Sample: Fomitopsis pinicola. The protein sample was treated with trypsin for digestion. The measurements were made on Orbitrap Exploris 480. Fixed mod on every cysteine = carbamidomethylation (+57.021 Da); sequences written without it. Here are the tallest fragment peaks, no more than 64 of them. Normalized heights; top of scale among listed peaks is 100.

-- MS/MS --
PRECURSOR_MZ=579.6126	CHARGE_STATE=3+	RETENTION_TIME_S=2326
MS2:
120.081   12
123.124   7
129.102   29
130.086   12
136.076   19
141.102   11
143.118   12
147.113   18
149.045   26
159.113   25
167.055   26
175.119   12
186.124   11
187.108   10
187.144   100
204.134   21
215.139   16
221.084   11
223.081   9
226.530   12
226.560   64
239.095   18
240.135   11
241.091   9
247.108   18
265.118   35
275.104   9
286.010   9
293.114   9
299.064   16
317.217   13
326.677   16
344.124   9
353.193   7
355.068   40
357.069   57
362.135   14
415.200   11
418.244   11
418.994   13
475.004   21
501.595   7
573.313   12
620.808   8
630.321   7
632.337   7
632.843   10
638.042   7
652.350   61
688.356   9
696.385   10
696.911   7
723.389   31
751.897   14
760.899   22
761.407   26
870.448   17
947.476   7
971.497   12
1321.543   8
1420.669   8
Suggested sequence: EYSVEGTTFAPHGSVR
Assignment confidence: good
Modifications: none | Formula: C76H113N21O26 | Precursor mass error: -0.3 ppm | Matched intensity: 25% | Protein match: Calcium-transporting ATPase (FOMPIDRAFT_102065, S8F232) | Residues: 377-392 | Precursor neutral mass: 1735.816 Da
Interpreted peaks: 175.119 y1, 418.244 y4, 652.350 y6, 326.677 y6++, 723.389 y7, 870.448 y8, 971.497 y9, 293.114 b2, 353.193 y7-H2O++, 620.808 y12-H2O++, 275.104 b2-H2O, 362.135 b3-H2O, 265.118 a2, 120.081 imm(F), 136.076 imm(Y)